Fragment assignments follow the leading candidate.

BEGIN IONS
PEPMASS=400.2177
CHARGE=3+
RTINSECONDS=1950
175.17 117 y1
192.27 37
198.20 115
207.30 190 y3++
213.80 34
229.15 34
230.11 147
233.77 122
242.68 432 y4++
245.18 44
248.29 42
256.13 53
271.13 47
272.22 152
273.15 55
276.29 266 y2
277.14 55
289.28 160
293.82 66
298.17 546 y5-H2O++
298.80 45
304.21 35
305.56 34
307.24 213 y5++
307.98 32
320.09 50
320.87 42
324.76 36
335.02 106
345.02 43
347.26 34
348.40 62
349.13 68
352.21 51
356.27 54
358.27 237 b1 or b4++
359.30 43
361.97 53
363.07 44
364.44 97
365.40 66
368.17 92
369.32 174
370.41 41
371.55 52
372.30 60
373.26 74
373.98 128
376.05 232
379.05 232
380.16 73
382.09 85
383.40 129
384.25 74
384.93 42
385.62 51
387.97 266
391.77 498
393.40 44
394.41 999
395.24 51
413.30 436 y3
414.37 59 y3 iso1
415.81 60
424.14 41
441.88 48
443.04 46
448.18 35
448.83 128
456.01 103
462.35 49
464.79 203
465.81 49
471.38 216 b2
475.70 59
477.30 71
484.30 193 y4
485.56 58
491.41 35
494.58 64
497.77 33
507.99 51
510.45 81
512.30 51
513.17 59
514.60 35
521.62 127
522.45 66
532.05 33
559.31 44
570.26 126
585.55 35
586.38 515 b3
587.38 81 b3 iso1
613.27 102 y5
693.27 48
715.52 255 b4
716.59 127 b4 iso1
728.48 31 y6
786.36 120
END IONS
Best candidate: (+229.16)-QLDEAHTR (confidence 99%)
Modified residues: a TMT 6/10/11-plex tag on the N-terminus | Precursor error: +0.7 ppm | Bond coverage: 6 of 7 | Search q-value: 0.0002 | Protein: Uncharacterized protein (PAPYR_6727, A0ABQ8UK83) | Protein's organism: Paratrimastix pyriformis | Precursor neutral mass: 1197.631 Da | Residues the ladder does not order: Q1-L2

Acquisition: Organism: Paratrimastix pyriformis. Sample conditions: material: cells; tmt channels: differential centrifugation subcellular fractions (LOPIT). Protein cleavage by trypsin. Data were collected with CID fragmentation on Orbitrap Fusion. Fragment m/z values are accurate only to about 0.5.